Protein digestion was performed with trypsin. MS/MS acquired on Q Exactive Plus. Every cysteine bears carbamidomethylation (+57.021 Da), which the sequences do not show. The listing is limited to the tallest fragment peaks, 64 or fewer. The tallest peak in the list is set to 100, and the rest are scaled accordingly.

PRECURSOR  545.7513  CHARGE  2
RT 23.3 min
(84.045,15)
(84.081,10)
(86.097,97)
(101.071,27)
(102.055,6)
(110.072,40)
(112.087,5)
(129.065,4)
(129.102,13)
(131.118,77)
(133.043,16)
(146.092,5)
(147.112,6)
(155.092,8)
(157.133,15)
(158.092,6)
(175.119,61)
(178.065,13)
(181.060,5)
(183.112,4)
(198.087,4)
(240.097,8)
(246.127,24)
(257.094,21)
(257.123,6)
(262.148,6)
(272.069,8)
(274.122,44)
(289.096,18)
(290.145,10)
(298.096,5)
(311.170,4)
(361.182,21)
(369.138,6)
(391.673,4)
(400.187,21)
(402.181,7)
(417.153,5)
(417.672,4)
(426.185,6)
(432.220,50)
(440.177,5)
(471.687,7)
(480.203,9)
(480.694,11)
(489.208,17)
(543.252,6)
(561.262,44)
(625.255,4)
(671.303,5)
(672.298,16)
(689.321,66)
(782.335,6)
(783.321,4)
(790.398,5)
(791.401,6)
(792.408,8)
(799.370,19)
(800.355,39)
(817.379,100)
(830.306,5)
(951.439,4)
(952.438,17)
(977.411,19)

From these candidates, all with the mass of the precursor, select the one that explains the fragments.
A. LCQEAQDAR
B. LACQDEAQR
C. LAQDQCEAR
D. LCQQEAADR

The answer is D, LCQQEAADR. Ion types: b and y; matched: 8 for A, 3 for B, 3 for C and 11 for D.

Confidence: almost certain, 99%
Peak assignments: 84.045 = immonium E-H2O, 86.097 = immonium L/I, 101.071 = immonium Q, 102.055 = immonium E, 112.087 = immonium R-NH3, 133.043 = immonium C(cam), 158.092 = y1-NH3, 175.119 = y1, 246.127 = a2, 257.123 = internal QQ, 274.122 = b2, 289.096 = internal CQ, 290.145 = y2, 361.182 = y3, 400.187 = y7-H2O++, 402.181 = b3, 417.153 = internal CQQ, 432.220 = y4, 480.203 = y8-H2O++, 480.694 = y8-NH3++, 489.208 = y8++, 543.252 = y5-H2O, 561.262 = y5, 672.298 = y6-NH3, 689.321 = y6, 799.370 = y7-H2O, 800.355 = y7-NH3, 817.379 = y7, 977.411 = y8